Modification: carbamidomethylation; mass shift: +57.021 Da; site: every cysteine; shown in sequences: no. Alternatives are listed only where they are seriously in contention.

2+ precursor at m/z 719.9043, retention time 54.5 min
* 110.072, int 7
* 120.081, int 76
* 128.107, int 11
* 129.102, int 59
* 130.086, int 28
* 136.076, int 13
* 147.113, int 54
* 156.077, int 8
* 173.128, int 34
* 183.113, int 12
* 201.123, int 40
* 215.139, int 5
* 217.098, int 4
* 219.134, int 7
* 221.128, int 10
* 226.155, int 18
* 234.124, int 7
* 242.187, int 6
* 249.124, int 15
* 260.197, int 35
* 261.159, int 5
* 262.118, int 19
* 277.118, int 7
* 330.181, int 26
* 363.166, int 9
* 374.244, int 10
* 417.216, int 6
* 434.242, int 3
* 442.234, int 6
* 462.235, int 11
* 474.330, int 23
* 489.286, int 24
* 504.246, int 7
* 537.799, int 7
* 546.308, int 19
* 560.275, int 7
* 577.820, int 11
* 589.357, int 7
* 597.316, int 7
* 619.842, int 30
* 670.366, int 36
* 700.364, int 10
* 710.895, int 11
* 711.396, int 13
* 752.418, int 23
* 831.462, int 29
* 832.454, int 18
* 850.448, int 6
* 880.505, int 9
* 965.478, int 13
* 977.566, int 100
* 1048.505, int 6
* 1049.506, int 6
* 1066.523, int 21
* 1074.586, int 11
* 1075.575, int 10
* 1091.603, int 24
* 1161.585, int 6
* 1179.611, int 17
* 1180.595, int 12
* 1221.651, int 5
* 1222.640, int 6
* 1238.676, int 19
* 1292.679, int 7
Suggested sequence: VTFNPKYDTLLK [99%]
Elemental formula: C68H107N15O19; Calculated mass: 1437.7868 Da; Matched intensity: 84%; Source protein: Methionine aminopeptidase 2 (METAP2, P50579); Position in protein: 267-278; Order taken from the database: none
Fragment matches: {"147.11": "y1", "260.20": "y2", "474.33": "y4", "589.36": "y5", "752.42": "y6", "880.51": "y7", "977.57": "y8", "489.29": "y8 2+", "1091.60": "y9", "546.31": "y9 2+", "1238.68": "y10", "619.84": "y10 2+", "670.37": "y11 2+", "201.12": "b2", "462.24": "b4", "850.45": "b7", "965.48": "b8", "1066.52": "b9", "1179.61": "b10", "1292.68": "b11", "129.10": "y1-H2O", "130.09": "y1-NH3", "242.19": "y2-H2O", "1074.59": "y9-NH3", "537.80": "y9-NH3 2+", "1221.65": "y10-NH3", "183.11": "b2-H2O", "330.18": "b3-H2O", "417.22": "b7-NH3 2+", "1048.51": "b9-H2O", "1161.59": "b10-H2O", "173.13": "a2", "434.24": "a4", "710.90": "prec-H2O 2+", "215.14": "internal TL", "221.13": "internal TF-CO", "226.16": "internal PK", "234.12": "internal FN-CO", "249.12": "internal TF", "262.12": "internal FN", "363.17": "internal TFN", "504.25": "internal PKYD", "120.08": "immonium F", "136.08": "immonium Y", "711.40": "prec-H2O 2+ 13C", "1049.51": "b9-H2O 13C"}

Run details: Species: Homo sapiens. Experimental condition: strain: SUP-B15; material: cells; extract: HLA class I bound peptides (immunoprecipitation); method: Q Exactive. The peptide ions were fragmented by HCD.